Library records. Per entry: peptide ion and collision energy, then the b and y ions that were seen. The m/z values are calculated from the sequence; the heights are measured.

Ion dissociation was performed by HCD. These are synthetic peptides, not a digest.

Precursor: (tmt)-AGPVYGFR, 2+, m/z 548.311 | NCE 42
175.12 100 y1
301.21 38 b1
322.19 6 y2
358.23 54 b2
379.21 11 y3
455.28 10 b3
542.27 16 y4
554.35 80 b4
641.34 4 y5
717.41 22 b5
738.39 15 y6
774.43 37 b6
795.41 29 y7

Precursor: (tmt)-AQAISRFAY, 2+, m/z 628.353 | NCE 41
182.08 22 y1
253.12 11 y2
301.21 31 b1
428.76 27 b6^2
429.27 51 b2
500.30 100 b3
502.30 5 b7^2
537.82 5 b8^2
556.29 8 y4
613.39 63 b4
643.32 11 y5
700.42 25 b5
756.40 9 y6
827.44 15 y7
955.50 20 y8

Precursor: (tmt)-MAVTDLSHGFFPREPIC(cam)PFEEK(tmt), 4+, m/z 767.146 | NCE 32
361.21 4 b1
376.28 23 y1
432.25 5 b2
439.74 26 y5^2
505.32 21 y2
519.76 17 y6^2
531.32 8 b3
542.79 15 b8^2
571.30 23 b9^2
606.65 6 b14^3
632.36 3 b4
634.36 26 y3
644.83 14 b10^2
676.69 5 b16^3
707.03 35 y15^3
718.37 9 b11^2
730.03 40 b17^3
747.39 51 b5
773.73 12 y17^3
781.43 12 y4
811.41 5 b19^3
812.07 4 y18^3
815.93 27 y11^2
860.47 18 b6
878.48 41 y5
889.46 28 y12^2
947.51 40 b7
963.00 28 y13^2
991.51 100 y14^2
1014.53 24 b16^2
1038.51 5 y6
1060.04 20 y15^2
1094.55 16 b17^2
1103.55 9 y16^2

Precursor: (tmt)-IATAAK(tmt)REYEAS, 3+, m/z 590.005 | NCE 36
106.05 20 y1
177.09 22 y2
343.25 51 b1
414.29 22 b2
507.84 55 b6^2
515.34 24 b3
585.89 8 b7^2
586.38 41 b4
591.82 10 y8^2
627.34 12 y9^2
650.41 4 b8^2
657.41 8 b5
677.86 22 y10^2
713.38 100 y11^2
796.46 18 b10^2
831.98 6 b11^2

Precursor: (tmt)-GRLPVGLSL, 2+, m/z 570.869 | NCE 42
132.10 41 y1
219.13 100 y2
327.22 16 b4^2
332.22 1 y3
376.75 14 b5^2
405.26 70 b6^2
443.29 20 b2
461.81 24 b7^2
505.32 18 b8^2
556.38 4 b3
585.36 8 y6
653.43 1 b4
698.44 1 y7
752.50 2 b5
809.52 15 b6
922.60 2 b7

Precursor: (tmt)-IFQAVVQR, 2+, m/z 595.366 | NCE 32
175.12 64 y1
303.18 7 y2
343.25 57 b1
402.25 7 y3
490.32 17 b2
501.31 6 y4
572.35 18 y5
618.38 26 b3
689.42 59 b4
700.41 20 y6
788.49 78 b5
847.48 100 y7
887.56 47 b6
1015.61 26 b7